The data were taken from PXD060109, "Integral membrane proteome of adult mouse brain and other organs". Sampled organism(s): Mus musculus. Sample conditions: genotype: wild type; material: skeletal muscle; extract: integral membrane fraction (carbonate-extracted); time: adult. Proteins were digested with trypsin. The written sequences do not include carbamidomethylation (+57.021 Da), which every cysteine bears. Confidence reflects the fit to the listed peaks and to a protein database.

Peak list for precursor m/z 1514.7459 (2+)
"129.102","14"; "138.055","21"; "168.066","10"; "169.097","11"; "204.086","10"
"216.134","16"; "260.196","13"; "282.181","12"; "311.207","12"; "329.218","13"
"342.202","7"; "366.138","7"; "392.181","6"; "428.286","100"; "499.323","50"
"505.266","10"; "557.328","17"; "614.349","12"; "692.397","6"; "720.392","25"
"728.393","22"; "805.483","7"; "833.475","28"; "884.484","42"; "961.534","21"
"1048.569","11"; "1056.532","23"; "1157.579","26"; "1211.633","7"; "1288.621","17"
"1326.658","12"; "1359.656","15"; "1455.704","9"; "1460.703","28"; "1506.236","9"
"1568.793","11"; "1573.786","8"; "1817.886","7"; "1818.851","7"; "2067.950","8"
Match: SKIVEYLQSYDEITAMTGDGVNDAPALK 0.99
PTMs: none; Chemical formula: C132H210N32O47S; Taxon: Mus musculus
Ion assignments: 260.196 [y2+]; 499.323 [y5+]; 614.349 [y6+]; 728.393 [y7+]; 884.484 [y9+]; 1056.532 [y11+]; 1157.579 [y12+]; 1288.621 [y13+]; 1359.656 [y14+]; 1460.703 [y15+]; 1573.786 [y16+]; 2067.950 [y20+]; 216.134 [b2+]; 329.218 [b3+]; 428.286 [b4+]; 557.328 [b5+]; 720.392 [b6+]; 833.475 [b7+]; 961.534 [b8+]; 1048.569 [b9+]; 1211.633 [b10+]; 1326.658 [b11+]; 1455.704 [b12+]; 1568.793 [b13+]; 129.102 [y1-H2O+]; 311.207 [b3-H2O+]; 692.397 [a6+]; 805.483 [a7+]; 1506.236 [parent-NH3++]; 169.097 [int. AP]; 282.181 [int. PAL]; 342.202 [int. IVE]; 392.181 [int. VEY]; 505.266 [int. IVEY]